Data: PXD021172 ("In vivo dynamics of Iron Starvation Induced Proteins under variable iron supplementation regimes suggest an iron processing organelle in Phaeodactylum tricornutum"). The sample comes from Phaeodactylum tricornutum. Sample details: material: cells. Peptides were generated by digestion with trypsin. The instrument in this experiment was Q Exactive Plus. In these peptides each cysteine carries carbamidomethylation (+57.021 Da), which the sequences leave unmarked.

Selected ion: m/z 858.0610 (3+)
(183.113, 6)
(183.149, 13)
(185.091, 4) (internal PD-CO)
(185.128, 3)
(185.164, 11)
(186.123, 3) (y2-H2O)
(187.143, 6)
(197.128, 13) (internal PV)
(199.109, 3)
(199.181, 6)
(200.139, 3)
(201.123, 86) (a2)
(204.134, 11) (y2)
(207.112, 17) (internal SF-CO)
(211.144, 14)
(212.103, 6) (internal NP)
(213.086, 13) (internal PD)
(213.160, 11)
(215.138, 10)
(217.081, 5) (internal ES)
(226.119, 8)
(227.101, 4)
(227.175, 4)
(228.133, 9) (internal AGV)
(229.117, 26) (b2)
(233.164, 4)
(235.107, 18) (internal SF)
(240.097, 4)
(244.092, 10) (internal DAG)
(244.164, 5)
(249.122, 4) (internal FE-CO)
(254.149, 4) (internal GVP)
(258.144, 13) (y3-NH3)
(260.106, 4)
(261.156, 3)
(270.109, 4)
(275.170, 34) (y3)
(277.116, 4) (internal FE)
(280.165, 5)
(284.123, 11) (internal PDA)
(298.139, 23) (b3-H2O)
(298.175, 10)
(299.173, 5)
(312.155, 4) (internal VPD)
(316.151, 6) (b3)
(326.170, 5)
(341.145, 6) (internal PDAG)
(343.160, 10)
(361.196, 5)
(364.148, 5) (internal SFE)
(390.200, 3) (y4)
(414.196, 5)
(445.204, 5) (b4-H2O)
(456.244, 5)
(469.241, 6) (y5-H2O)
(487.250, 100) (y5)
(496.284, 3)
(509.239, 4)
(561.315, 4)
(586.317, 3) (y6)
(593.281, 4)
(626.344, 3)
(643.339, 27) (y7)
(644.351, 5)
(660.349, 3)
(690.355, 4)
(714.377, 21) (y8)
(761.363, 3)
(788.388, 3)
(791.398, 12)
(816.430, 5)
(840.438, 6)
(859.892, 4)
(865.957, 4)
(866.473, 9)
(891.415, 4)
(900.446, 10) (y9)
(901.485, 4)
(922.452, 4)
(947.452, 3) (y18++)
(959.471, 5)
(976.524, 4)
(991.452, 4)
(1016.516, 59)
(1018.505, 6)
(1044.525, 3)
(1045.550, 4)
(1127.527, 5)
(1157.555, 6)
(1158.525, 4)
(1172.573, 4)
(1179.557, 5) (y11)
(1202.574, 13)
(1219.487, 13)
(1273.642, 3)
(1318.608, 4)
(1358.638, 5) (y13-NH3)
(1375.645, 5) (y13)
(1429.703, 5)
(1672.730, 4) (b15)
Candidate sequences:
#1 DISFESLSGM[+15.9949]NPVEQWAGVPDAGK, carrying a sodium ion in place of a proton (+21.982 Da) at an undetermined site, 90%
Taxon: Phaeodactylum tricornutum